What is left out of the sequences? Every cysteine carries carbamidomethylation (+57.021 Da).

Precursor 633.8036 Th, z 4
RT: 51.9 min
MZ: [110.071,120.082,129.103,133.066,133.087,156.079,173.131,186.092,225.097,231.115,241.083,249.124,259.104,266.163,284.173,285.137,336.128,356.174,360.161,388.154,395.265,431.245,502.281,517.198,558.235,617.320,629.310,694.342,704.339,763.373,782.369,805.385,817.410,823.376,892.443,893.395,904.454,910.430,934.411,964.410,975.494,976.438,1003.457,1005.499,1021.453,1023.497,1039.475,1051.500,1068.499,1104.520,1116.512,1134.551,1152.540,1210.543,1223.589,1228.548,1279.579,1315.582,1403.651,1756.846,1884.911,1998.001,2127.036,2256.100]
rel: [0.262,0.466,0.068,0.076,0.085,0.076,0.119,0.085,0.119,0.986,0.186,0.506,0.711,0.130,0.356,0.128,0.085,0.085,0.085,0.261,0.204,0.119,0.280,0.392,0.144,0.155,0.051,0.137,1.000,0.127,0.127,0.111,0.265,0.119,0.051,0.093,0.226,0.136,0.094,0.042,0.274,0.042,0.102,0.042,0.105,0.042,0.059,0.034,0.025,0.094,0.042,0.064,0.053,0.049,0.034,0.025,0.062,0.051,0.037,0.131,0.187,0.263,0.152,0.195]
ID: EFEELQSHVESLEASLSDAFHK, very strong, 99%
Molecular formula: C111H166N28O40 | Precursor error: +1.5 ppm | Bond coverage: 16 of 21 | Measured neutral mass: 2531.185 Da
Assigned peaks: 110.071 (Imm-H) | 120.082 (Imm-F) | 129.103 (y1-H2O) | 225.097 (int SH) | 249.124 (a2) | 259.104 (b2-H2O) | 266.163 (y2-H2O) | 284.173 (y2) | 285.137 (int FH) | 356.174 (int AFH) | 388.154 (b3-H2O) | 431.245 (y3) | 502.281 (y4) | 517.198 (b4-H2O) | 617.320 (y5) | 629.310 (parent-H2O^4) | 704.339 (y6) | 817.410 (y7) | 904.454 (y8) | 975.494 (y9) | 1051.500 (b19^2) | 1104.520 (y10) | 1116.512 (b20-NH3^2) | 1210.543 (b10-H2O) | 1228.548 (b10) | 1315.582 (b11) | 1756.846 (y16) | 1884.911 (y17) | 1998.001 (y18) | 2127.036 (y19) | 2256.100 (y20)

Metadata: The analysed material came from Arabidopsis thaliana. The protease used was trypsin. The instrument in this experiment was TripleTOF 5600.